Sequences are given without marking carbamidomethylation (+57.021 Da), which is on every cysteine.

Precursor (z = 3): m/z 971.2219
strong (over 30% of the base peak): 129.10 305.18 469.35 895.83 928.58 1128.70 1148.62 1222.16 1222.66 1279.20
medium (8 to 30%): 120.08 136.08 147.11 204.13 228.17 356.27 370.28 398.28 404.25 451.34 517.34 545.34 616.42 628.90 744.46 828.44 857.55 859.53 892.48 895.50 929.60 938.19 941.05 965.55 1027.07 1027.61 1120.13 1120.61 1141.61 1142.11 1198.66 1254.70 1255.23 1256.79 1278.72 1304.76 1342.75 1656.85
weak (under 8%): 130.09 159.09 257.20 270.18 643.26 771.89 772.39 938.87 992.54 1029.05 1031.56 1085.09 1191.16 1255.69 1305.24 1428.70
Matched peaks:
- y1 +K, 147.11
- y2 +G, 204.13
- y3 +T, 305.18
- y4 +V, 404.25
- y5 +L, 517.34
- y7 +NL, 744.46
- y8 +L, 857.55
- y9 +A, 928.58
- y11 +TV, 1128.70
- y12 +K, 1256.79
- y12++, 628.90
- y17++, 941.05
- y19++ +GD, 1027.07
- y21++ +GW, 1148.62
- y22++ +F, 1222.16
- y24++ +KI, 1342.75
- y25+++ +K, 938.19
- b2 +VK, 228.17
- b3 +K, 356.27
- b4 +I, 469.35
- b5 +F, 616.42
- b7 +GW, 859.53
- b9 +GD, 1031.56
- b13++, 771.89
- b14++ +I, 828.44
- b15++ +K, 892.48
- b17++ +TV, 992.54
- b20++ +ALN, 1141.61
- b22++ +LL, 1254.70
- y1-H2O, 129.10
- y1-NH3, 130.09
- b4-H2O, 451.34
- p-NH3+++, 965.55
- internal KK, 257.20
- internal KKI, 370.28
- imm(F), 120.08
- imm(Y), 136.08
- imm(W), 159.09
- b13++ 13C, 772.39
- b20++ 13C, 1142.11
- y22++ 13C, 1222.66
Likeliest peptide: VKKIFGWGDFYSNIKTVALNLLVTGK
Confidence: very strong, 99%
Elemental formula: C139H219N33O35
Calculated monoisotopic mass: 2910.6371 Da
Precursor mass error: +2.3 ppm
Matched intensity: 72%
Cleavages seen: 19 of 25
Species: Homo sapiens

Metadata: In terms of species, the sample is from Homo sapiens. Cleaved with trypsin. MS/MS fragmentation: HCD.